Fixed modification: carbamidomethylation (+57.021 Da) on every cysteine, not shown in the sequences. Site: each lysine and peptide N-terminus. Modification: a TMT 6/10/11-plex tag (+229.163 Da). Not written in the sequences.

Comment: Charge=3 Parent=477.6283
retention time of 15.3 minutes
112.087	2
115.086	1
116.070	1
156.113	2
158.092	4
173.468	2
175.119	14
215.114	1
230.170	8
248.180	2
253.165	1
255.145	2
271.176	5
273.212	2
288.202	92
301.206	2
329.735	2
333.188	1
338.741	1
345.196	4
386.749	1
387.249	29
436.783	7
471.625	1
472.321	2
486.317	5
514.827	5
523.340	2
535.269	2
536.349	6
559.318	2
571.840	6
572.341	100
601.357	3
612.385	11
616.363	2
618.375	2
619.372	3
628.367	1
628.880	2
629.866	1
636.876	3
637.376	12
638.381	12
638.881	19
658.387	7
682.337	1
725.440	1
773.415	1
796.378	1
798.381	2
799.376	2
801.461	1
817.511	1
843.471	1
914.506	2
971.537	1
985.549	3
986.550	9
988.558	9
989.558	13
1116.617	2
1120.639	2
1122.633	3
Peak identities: 175.119: y1 +R | 288.202: y2 +L | 559.318: y5 +VGD | 658.387: y6 +V | 773.415: y7 +D | 301.206: b1 +A | 329.735: b2^2 +K | 387.249: b3^2 +D | 436.783: b4^2 +V | 486.317: b5^2 +V | 514.827: b6^2 +G | 572.341: b7^2 +D | 628.880: b8^2 +L | 158.092: y1-NH3 | 271.176: y2-NH3 | 273.212: a1 | 471.625: p-H2O^3 | 112.087: immonium R-NH3 | 230.170: cleaved tag
Match: AKDVVGDLR 99%
Chemical formula: C57[13C]8H113N15[15N]2O18 | Calculated mass: 1429.8659 Da | Explained intensity: 64% | Bonds covered: 8 of 8 | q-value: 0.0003 | Protein: F-actin-capping protein subunit beta (CTHT_0053450, G0SDY5) | Residues: 254-262 | Observed mass: 1429.863 Da | Residues the ladder does not order: none

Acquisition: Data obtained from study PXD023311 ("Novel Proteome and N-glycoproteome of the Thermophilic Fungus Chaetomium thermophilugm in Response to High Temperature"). The sample originates from Thermochaetoides thermophila. Conditions of this sample: strain: CGMCC 3.17990; material: mycelium; medium: CCM medium; time: 3 days growth; temperature: 30, 50 and 55 °C mixed in one TMT set; fraction: 4. Digestion of the proteins employed trypsin. Spectra were recorded on Q Exactive Plus using HCD fragmentation.